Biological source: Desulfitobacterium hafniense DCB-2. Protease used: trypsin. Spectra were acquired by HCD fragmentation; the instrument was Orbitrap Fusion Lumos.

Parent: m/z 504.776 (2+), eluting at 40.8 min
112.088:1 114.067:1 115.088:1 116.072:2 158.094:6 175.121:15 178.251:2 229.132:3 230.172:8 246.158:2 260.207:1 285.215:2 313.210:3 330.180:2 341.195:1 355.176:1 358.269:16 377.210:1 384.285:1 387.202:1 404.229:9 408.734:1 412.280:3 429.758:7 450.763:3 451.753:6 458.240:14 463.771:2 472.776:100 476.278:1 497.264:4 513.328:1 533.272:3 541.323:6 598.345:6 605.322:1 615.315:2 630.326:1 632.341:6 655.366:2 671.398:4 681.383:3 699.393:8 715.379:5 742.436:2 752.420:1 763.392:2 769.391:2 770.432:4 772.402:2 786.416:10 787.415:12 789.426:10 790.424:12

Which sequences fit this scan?
(+229.16)-M(+15.99)VEGTAR, secure, 99%

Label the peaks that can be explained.
175.121	y1
246.158	y2
404.229	y4
533.272	y5
632.341	y6
377.210	b1
476.278	b2
605.322	b3
763.392	b5
158.094	y1-17
229.132	y2-17
330.180	y3-17
387.202	y4-17
615.315	y6-17
412.280	b2-64
541.323	b3-64
598.345	b4-64
699.393	b5-64
770.432	b6-64
472.776	parent-64(2+)
112.088	imm. R-17
230.172	cleaved tag

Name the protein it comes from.
Large ribosomal subunit protein uL11 (rplK, B8G1V0), residues 127 to 133.

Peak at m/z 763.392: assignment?
m/z 763.392 is assigned as b5, that is, the first 5 residues (MVEGT), charge 1+.

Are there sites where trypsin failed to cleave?
Zero.